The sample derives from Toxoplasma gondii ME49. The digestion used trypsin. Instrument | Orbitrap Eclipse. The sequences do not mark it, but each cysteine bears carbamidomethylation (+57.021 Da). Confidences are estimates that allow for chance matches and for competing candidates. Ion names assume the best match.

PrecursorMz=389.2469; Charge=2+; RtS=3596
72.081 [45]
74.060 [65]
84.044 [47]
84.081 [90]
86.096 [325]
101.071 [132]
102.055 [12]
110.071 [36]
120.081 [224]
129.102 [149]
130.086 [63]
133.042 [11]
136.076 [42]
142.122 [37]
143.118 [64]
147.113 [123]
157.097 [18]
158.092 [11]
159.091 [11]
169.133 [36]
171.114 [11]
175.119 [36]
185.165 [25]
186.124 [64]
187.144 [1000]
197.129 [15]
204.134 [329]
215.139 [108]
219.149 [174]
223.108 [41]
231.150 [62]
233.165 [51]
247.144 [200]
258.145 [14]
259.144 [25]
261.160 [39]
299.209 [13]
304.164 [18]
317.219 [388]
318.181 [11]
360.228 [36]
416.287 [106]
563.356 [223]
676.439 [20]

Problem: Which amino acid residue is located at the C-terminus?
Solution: That is lysine (K).

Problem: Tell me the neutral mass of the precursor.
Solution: Mass (neutral) 776.479 Da, computed as (m/z − 1.00728) × 2.

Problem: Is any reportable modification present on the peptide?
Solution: No, none to report.

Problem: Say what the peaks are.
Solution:
  72.081 immonium V
  74.060 a1
  84.081 immonium K-17
  86.096 immonium L/I
  120.081 immonium F
  129.102 y1-18
  130.086 y1-17
  143.118 internal-LG-28
  147.113 y1
  171.114 internal-LG
  186.124 y2-18
  187.144 a2
  197.129 b2-18
  204.134 y2
  215.139 b2
  219.149 internal-FV-28
  233.165 internal-LF-28
  247.144 internal-FV
  261.160 internal-LF
  299.209 y3-18
  317.219 y3
  360.228 internal-LFV
  416.287 y4
  563.356 y5
  676.439 y6

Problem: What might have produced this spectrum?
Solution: TLFVLGK
Certainty: confident, 99%

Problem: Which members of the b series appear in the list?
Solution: b2.

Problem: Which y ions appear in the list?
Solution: y1, y2, y3, y4, y5 and y6.